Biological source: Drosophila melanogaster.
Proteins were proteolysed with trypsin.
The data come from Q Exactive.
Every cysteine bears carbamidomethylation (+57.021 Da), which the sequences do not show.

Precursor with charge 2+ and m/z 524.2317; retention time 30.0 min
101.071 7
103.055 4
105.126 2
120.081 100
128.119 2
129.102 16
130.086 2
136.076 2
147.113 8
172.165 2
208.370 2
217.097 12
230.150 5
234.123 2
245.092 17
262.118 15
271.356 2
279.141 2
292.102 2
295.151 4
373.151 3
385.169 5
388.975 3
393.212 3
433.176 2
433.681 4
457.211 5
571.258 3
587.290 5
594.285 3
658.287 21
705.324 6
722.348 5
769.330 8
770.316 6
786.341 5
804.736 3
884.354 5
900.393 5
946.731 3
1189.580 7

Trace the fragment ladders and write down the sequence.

With a charge of 2+, the precursor at m/z 524.2317 amounts to 1046.449 Da as a neutral molecule.

y ions: C-terminus first, starting mass water plus a proton (19.018):
y1 147.113: +128.095 = K
y3 457.211: +310.098 = a gap consistent with M(+15.99) + Y
y4 571.258: +114.047 = N
y5 658.287: +87.029 = S
y6 786.341: +128.054 = Q
y7 900.393: +114.052 = N
From the last y ion to the whole peptide (MH+): 147.06 = F

That gives FNQSN{310.098}K; these steps do not settle the rest.

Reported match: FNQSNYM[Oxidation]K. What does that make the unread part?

310.098 Da is YM[Oxidation], whose residues add up to 310.099.
Total: 1046.449 Da calculated, 1046.449 Da from the precursor.

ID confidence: confident, 99%
Peak assignments: Imm-F = 120.081 | y5 = 658.287 | b2-NH3 = 245.092 | y1-H2O = 129.102 | b2 = 262.118 | y1 = 147.113 | Imm-Q = 101.071 | y7 = 900.393 | y3 = 457.211 | y6-CH4SO = 722.348 | y6 = 786.341 | y2-CH4SO = 230.150 | y5-CH4SO = 594.285 | y4 = 571.258 | b3-NH3 = 373.151 | y3-CH4SO = 393.212 | Imm-Y = 136.076 | a2 = 234.123 | y1-NH3 = 130.086